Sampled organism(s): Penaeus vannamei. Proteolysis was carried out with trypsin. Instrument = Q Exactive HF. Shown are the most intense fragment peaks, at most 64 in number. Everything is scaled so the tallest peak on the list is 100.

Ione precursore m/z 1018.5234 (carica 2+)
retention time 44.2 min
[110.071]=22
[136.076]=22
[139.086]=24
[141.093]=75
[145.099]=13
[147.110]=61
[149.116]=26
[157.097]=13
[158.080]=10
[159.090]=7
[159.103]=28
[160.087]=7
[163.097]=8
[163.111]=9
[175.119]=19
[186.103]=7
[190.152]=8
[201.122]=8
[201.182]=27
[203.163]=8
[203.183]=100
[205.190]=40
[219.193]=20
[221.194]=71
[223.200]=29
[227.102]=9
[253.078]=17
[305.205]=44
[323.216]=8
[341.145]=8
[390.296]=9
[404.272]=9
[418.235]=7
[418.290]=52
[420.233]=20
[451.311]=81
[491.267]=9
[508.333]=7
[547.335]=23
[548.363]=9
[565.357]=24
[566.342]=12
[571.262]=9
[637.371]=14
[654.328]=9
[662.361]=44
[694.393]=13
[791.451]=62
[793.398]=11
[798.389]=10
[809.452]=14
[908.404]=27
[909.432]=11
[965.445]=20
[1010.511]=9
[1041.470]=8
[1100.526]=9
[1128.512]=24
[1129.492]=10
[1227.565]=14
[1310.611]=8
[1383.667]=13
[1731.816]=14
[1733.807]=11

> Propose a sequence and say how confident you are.
(itraq8)-LEDMDGYVTAADK(itraq8) (prob. 99%)

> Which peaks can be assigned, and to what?
imm(Y)	136.08
a1	390.30
b1	418.29
y1	451.31
b2	547.34
y2	566.34
y3	637.37
b3	662.36
y5-H2O	791.45
b4	793.40
y5	809.45
b6	965.45
b7	1128.51
b8	1227.57
b9-H2O	1310.61